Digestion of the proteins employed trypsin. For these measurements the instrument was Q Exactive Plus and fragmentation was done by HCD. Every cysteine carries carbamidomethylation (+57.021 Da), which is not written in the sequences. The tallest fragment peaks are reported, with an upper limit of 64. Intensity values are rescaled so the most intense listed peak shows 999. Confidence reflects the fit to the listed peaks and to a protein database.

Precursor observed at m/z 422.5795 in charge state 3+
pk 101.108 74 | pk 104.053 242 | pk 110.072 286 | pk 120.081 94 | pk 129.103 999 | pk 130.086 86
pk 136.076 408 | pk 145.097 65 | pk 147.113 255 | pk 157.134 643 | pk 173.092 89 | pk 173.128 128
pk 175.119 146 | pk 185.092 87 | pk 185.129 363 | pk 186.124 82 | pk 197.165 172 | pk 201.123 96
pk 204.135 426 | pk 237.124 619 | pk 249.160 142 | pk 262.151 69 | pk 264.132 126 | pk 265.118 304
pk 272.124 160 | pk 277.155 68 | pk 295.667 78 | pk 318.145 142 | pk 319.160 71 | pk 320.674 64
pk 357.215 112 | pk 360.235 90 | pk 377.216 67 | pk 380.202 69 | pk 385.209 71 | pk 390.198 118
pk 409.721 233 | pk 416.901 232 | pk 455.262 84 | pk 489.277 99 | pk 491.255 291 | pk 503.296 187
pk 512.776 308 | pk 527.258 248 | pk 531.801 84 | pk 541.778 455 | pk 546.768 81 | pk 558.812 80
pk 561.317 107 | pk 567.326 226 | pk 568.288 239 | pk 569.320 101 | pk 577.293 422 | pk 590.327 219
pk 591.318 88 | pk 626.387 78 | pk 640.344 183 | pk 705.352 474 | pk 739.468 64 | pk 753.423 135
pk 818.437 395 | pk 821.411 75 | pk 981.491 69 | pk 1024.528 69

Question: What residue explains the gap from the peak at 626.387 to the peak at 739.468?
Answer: A residue mass of 113.084, that of leucine or isoleucine (L/I), matches the observed gap of 113.081.

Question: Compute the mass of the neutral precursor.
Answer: From (m/z − 1.00728) × 3 we get 1264.717 Da.

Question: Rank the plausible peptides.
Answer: KIN[+0.9840]GVILHADGK [high, 99%]

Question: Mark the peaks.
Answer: {"y1": 147.113, "y2": 204.135, "y3": 319.160, "y4": 390.198, "y5": 527.258, "y5^2": 264.132, "y6": 640.344, "y6^2": 320.674, "y7": 753.423, "y7^2": 377.216, "y9^2": 455.262, "y10^2": 512.776, "y11^2": 569.320, "b3": 357.215, "b6": 626.387, "b7": 739.468, "b10^2": 531.801, "y1-18": 129.103, "y1-17": 130.086, "y2-18": 186.124, "a1": 101.108, "prec-17^3": 416.901, "internal N[+0.9840]GV": 272.124, "internal IN[+0.9840]GV": 385.209, "immonium H": 110.072}

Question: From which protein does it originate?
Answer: Pre-mRNA-processing factor 19 (WBGene00104916, A0A454XIM4, Pristionchus pacificus), residues 254 to 265.